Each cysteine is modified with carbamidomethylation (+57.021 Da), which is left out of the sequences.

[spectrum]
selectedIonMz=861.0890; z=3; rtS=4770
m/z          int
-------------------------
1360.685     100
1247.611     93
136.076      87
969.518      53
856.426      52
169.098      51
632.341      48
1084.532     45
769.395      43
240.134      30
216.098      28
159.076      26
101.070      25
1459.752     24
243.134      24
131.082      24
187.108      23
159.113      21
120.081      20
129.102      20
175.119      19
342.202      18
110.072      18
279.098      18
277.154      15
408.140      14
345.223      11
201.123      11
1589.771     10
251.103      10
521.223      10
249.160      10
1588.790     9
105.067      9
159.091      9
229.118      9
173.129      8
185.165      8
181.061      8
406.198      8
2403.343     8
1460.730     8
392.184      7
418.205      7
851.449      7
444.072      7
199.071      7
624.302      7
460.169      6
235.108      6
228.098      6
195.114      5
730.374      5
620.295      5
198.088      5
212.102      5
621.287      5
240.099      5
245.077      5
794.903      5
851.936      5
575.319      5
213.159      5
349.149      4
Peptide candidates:
1. VSASQEDYLEVIYDLSHGTEAVR (prob. 99%)
Modified residues: none; Formula: C112H173N29O41; Backbone bonds with an ion: 14 of 22; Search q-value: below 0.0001; Neutral mass: 2580.245 Da; Order not shown by the fragments: V1-S2, A3-Y8, T19-E20, A21-V22
Fragment ions: Q immonium = 101.070 | H immonium = 110.072 | SA-CO internal = 131.082 | Y immonium = 136.076 | SA internal = 159.076 | a(2) = 159.113 | b(2)-H2O = 169.098 | LS-CO internal = 173.129 | y(1) = 175.119 | VI-CO internal = 185.165 | b(2) = 187.108 | SQ-H2O internal = 198.088 | LS internal = 201.123 | VI internal = 213.159 | SQ internal = 216.098 | EV internal = 229.118 | b(3)-H2O = 240.134 | LE internal = 243.134 | ED internal = 245.077 | YL-CO internal = 249.160 | DY-CO internal = 251.103 | YL internal = 277.154 | DY internal = 279.098 | LEV internal = 342.202 | y(3) = 345.223 | DYL internal = 392.184 | YLE internal = 406.198 | EDY internal = 408.140 | SQED internal = 460.169 | EDYL internal = 521.223 | y(5) = 575.319 | y(11)(2+) = 624.302 | y(6) = 632.341 | y(13)(2+) = 730.374 | y(7) = 769.395 | y(14)(2+) = 794.903 | y(15)(2+) = 851.449 | y(8) = 856.426 | y(9) = 969.518 | y(10) = 1084.532 | y(11) = 1247.611 | y(12) = 1360.685 | y(13) = 1459.752 | y(14) = 1588.790

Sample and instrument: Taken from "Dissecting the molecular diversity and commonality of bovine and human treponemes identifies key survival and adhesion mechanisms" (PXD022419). Sample conditions: material: cell pellet. The digesting enzyme was trypsin. The peptides were measured on Q Exactive.